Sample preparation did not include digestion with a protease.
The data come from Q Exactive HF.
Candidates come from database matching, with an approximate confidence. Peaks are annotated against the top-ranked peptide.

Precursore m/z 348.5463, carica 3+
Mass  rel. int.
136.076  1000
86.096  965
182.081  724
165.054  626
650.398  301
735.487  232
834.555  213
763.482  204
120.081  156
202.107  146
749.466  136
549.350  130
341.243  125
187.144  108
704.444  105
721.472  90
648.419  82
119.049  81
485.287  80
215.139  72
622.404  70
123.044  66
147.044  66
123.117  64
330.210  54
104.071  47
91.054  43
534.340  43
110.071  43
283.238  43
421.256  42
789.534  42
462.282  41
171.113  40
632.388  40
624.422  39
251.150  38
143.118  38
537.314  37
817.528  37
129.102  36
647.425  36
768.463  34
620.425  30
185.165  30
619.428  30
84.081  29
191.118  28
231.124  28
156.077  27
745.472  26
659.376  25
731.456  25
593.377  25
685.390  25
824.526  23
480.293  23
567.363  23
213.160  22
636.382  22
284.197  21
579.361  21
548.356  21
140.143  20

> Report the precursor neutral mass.
Multiplying (m/z − 1.00728) by 3 gives a neutral mass of 1042.617 Da.

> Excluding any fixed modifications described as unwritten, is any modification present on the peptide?
None to report.

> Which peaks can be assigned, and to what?
ion	m/z
y1 +Y	182.081
b2 +IT	215.139
b4 +KH	480.293
b5 +I	593.377
b6 +G	650.398
b7 +L	763.482
b4-H2O	462.282
b6-H2O	632.388
b7-H2O	745.472
a2	187.144
a6	622.404
a7	735.487
IG-CO internal	143.118
IG internal	171.113
LV-CO internal	185.165
LV internal	213.160
HI internal	251.150
IGL internal	284.197
HIGL internal	421.256
imm(K-NH3)	84.081
imm(L/I)	86.096
imm(H)	110.071
imm(Y)	136.076

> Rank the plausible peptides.
ITKHIGLVY
Reliability: confident, 99%
Other candidates: none